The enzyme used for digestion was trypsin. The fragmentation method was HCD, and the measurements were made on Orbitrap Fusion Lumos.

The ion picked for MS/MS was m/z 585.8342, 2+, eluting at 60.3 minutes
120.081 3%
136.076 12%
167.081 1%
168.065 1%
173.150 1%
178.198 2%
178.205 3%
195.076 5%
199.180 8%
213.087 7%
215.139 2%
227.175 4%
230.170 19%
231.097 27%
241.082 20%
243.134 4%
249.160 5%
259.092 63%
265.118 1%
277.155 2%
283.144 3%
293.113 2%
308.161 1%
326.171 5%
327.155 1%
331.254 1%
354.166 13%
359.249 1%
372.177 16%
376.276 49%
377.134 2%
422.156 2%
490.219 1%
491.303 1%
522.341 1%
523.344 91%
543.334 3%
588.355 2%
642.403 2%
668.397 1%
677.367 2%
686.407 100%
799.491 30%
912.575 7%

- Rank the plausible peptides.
  EELLYFK[TMT6plex] 95%

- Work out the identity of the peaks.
  * 686.407 = y(3)
* 523.344 = y(2)
* 259.092 = b(2)
* 376.276 = y(1)
* 799.491 = y(4)
* 231.097 = a(2)
* 241.082 = b(2)-18
* 230.170 = whole tag
* 372.177 = b(3)
* 354.166 = b(3)-18
* 136.076 = imm. Y
* 199.180 = internal LL-28
* 912.575 = y(5)
* 249.160 = internal LY-28
* 227.175 = internal LL
* 243.134 = internal EL
* 120.081 = imm. F
* 277.155 = internal LY
* 215.139 = internal EL-28
* 668.397 = y(3)-18
* 359.249 = y(1)-17

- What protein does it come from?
  N-acetyltaurine hydrolase (Pter, Q60866), residues 82 to 88 (not unique: other genes encoding it, 1).

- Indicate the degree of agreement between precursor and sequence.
  With a calculated m/z of 585.8340, the error comes to +0.3 ppm.